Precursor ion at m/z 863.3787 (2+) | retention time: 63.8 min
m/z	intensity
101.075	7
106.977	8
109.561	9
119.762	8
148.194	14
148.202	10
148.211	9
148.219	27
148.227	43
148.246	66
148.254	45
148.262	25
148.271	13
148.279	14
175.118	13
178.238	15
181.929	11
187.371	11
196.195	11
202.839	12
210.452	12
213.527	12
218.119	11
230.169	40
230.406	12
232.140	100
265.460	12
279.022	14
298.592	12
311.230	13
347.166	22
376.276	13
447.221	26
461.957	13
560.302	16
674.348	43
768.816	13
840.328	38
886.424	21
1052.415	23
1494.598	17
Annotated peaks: 232.140 (y2), 674.348 (b4), 230.169 (whole tag), 840.328 (y7), 447.221 (b2), 1052.415 (y9), 347.166 (y3), 886.424 (b6), 1494.598 (b11), 560.302 (b3), 175.118 (y1)
First choice: (tmt)-GC(cam)LNPDGFEC(cam)N(deam)GR [99%]
Modified residues: a TMT 6/10/11-plex tag on the N-terminus, carbamidomethylation on C2, carbamidomethylation on C10 and deamidation on N11; Calculated mass: 1724.7449 Da; Explained intensity: 42%; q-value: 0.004; Source protein: Integrin beta (ITGB2, A0ABI7ZVN3); Protein's organism: Felis catus; Observed mass: 1724.743 Da

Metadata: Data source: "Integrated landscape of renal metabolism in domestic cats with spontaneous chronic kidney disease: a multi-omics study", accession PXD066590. The specimen is from Felis catus. Recorded for this sample: material: kidney cortex. Digestion enzyme: trypsin. The instrument in this experiment was Orbitrap Fusion Lumos.